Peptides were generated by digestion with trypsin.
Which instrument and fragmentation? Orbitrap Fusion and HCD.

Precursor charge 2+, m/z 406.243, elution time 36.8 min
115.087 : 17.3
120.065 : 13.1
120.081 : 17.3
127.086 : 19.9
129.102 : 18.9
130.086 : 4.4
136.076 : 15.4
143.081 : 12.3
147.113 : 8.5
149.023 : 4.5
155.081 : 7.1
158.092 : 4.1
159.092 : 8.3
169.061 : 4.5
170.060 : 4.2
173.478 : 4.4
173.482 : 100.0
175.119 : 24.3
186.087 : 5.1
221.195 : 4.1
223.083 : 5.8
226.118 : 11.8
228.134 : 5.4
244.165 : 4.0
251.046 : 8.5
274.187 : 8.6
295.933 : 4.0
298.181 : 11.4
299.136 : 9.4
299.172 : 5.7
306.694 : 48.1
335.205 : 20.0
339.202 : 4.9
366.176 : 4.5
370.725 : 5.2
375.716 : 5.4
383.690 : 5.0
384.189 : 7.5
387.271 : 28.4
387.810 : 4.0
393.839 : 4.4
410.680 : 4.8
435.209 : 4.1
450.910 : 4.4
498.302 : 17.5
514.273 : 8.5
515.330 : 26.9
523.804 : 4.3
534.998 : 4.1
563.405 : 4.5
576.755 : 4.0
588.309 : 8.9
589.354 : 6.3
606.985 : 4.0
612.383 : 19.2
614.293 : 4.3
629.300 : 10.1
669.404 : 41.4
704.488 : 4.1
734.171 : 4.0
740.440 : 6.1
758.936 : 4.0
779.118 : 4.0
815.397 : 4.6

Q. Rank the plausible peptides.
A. AAGPQLVR (confident)

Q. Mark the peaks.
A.
mz,ion
115.087,a2
127.086,GP-CO internal
143.081,b2
155.081,GP internal
158.092,y1-NH3
175.119,y1
226.118,PQ internal
274.187,y2
298.181,y5-NH3++
306.694,y5++
335.205,y6++
339.202,PQL internal
370.725,y7++
387.271,y3
498.302,y4-NH3
515.330,y4
612.383,y5
669.404,y6
740.440,y7

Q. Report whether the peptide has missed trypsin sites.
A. No, none.

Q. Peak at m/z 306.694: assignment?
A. m/z 306.694, ion y5++, the last 5 residues (PQLVR), charge 2+.